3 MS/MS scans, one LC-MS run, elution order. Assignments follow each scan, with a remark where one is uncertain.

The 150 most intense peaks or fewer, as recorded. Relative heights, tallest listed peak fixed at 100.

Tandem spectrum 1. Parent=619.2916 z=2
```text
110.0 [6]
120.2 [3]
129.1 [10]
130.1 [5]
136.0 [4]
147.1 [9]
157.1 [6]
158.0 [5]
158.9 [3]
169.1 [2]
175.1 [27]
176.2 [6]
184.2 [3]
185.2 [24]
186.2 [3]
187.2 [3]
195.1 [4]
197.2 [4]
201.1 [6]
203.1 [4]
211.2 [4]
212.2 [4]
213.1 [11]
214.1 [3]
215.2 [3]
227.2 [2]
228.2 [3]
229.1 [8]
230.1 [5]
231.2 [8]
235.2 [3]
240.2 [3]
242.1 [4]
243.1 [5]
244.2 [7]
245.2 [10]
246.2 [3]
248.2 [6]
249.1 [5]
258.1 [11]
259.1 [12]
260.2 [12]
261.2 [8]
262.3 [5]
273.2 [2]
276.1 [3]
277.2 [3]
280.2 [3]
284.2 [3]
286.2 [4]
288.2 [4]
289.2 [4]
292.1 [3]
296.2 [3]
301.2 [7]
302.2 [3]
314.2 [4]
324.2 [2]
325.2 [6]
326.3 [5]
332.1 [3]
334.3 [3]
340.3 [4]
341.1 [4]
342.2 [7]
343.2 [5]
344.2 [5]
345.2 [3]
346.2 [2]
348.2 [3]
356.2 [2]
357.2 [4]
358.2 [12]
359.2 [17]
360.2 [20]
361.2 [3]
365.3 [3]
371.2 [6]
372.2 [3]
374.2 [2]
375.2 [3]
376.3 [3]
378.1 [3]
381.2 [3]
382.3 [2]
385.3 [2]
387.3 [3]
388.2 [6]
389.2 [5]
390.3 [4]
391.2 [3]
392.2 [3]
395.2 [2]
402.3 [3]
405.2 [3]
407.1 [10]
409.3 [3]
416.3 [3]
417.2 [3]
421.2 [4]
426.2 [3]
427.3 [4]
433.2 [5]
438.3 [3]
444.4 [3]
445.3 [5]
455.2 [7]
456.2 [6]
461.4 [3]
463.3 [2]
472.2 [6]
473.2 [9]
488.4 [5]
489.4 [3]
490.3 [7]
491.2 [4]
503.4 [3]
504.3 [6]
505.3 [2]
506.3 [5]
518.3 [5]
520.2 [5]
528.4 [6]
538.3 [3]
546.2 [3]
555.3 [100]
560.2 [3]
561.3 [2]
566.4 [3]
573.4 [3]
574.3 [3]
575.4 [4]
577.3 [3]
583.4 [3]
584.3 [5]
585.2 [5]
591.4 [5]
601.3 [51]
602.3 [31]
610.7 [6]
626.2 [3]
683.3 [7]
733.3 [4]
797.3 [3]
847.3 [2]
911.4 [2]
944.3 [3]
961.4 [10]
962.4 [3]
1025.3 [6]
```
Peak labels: 175.1: y1+, 504.3: y4+, 260.2: b2+, 733.3: b6+, 245.2: y2-NH3+, 242.1: b2-H2O+, 243.1: b2-NH3+, 584.3: b5-H2O+, 358.2: b3-NH3+ or y3-NH3+, 505.3: y4+ isotope
First choice: MQDQVMELSR with an M+1 precursor
Reliability: speculative

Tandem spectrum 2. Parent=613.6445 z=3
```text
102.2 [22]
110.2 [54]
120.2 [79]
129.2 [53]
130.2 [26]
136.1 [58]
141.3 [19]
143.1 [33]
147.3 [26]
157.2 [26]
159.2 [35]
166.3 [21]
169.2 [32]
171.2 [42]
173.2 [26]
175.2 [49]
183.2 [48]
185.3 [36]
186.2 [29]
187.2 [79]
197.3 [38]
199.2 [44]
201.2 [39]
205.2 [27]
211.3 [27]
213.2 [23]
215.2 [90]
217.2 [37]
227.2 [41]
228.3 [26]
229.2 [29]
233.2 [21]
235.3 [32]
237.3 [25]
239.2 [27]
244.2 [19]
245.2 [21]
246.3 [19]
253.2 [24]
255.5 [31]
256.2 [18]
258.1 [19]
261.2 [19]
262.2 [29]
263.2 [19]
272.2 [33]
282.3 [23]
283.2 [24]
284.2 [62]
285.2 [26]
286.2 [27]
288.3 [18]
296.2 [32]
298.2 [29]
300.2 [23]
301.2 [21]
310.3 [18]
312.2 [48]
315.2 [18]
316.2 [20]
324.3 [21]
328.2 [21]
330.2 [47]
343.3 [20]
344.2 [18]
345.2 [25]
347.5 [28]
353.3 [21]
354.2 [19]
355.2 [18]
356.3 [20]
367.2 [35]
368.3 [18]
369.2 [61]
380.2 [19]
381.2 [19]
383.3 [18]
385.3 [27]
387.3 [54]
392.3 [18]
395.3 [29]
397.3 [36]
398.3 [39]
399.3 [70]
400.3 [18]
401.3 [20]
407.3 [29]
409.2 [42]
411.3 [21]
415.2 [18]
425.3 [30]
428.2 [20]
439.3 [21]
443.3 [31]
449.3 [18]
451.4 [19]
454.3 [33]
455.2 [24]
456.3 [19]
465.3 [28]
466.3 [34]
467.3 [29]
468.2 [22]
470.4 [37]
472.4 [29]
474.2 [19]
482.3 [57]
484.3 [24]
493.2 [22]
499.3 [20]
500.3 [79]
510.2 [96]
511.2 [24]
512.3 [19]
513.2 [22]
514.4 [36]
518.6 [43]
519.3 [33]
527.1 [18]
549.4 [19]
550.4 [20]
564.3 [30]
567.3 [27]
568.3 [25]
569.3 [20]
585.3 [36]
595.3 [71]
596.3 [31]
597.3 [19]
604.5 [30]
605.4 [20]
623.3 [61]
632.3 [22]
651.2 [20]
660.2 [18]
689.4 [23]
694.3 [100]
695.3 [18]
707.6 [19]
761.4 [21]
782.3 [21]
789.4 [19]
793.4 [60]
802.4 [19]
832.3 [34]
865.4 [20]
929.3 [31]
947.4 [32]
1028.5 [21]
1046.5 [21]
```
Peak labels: 175.2: y1+, 272.2: y2+, 409.2: y3+, 510.2: y4+, 623.3: y5+, 694.3: y6+, 793.4: y7+, 261.2: b2+, 398.3: b3+, 513.2: b4+, 660.2: b5+, 789.4: b6+, 947.4: b8+, 474.2: b8++, 1046.5: b9+, 493.2: y4-NH3+, 380.2: b3-H2O+, 110.2: imm H, 120.2: imm F, 511.2: y4+ isotope, 695.3: y6+ isotope
First choice: FLHDFEGTVVAITHD(-18.01)R
Reliability: good
Molecular formula: C84H123N23O24; Calculated mass: 1837.9111 Da; Share of listed intensity explained: 18%; Backbone bonds with an ion: 13 of 15; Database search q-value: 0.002

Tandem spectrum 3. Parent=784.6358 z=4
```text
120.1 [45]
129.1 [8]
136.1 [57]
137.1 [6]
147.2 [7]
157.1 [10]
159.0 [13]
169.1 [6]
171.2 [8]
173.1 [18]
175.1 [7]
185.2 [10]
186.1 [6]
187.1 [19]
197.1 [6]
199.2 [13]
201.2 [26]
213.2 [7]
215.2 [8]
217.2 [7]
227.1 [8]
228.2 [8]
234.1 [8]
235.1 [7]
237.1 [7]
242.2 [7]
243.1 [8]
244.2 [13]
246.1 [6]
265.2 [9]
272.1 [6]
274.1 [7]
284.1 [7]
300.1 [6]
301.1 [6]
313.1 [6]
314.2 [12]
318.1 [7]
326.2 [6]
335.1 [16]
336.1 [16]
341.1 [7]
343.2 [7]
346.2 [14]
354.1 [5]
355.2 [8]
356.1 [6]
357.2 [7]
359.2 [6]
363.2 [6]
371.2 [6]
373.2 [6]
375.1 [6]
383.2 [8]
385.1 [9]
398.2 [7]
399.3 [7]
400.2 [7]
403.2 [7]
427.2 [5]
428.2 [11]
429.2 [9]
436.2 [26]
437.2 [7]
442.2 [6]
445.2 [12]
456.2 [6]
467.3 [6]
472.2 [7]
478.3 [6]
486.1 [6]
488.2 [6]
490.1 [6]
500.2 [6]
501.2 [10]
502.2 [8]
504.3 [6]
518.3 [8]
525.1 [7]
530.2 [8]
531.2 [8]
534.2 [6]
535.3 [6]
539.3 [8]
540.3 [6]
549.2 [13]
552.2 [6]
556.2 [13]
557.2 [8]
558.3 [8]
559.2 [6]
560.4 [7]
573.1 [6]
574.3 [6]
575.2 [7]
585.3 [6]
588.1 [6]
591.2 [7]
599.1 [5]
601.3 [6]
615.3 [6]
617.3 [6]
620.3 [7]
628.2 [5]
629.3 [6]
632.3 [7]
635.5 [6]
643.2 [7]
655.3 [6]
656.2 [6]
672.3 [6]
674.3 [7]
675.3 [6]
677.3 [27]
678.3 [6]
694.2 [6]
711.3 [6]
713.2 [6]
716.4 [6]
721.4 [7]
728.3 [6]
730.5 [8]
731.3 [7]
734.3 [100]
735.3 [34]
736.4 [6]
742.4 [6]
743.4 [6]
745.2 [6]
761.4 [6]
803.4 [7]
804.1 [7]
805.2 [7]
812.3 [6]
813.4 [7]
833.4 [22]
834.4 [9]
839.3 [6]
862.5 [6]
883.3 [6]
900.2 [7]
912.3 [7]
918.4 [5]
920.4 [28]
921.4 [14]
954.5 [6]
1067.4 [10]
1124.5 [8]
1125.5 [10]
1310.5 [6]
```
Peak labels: 234.1: y2+, 335.1: y3+, 436.2: y4+, 549.2: y5+, 620.3: y6+, 677.3: y7+, 734.3: y8+, 833.4: y9+, 920.4: y10+, 1067.4: y11+, 1124.5: y12+, 1310.5: y14+, 201.2: b2+, 314.2: b3+, 428.2: b4+, 556.2: b5+, 728.3: b7+, 900.2: b9+, 129.1: y1-H2O+, 531.2: y5-H2O+, 716.4: y8-H2O+, 539.3: b5-NH3+, 883.3: b9-NH3+, 173.1: a2+, 120.1: imm F, 136.1: imm Y, 437.2: y4+ isotope, 678.3: y7+ isotope, 735.3: y8+ isotope, 834.4: y9+ isotope, 921.4: y10+ isotope
First choice: SLLNQN(+0.98)GDGYGGSLTYAIGEGFSVGGAITTSK
Reliability: fair
Runners-up: SLLN(+0.98)QNGDGYGGSLTYAIGEGFSVGGAITTSK (speculative); SLLNQ(+0.98)NGDGYGGSLTYAIGEGFSVGGAITTSK (speculative)
These differ only in where the modification sits.

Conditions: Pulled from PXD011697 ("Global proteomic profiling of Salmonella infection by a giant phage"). The sample was prepared from Salmonella phage SPN3US. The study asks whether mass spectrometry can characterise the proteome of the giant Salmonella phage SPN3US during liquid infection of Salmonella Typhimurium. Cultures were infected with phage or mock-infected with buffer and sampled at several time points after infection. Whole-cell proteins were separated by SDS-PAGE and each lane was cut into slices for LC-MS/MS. The sample: material: cells; medium: M9CA medium with glucose. Enzyme used for proteolysis: trypsin. Instrument: Orbitrap Fusion Lumos. Expect fragment mass errors of up to 0.5 m/z.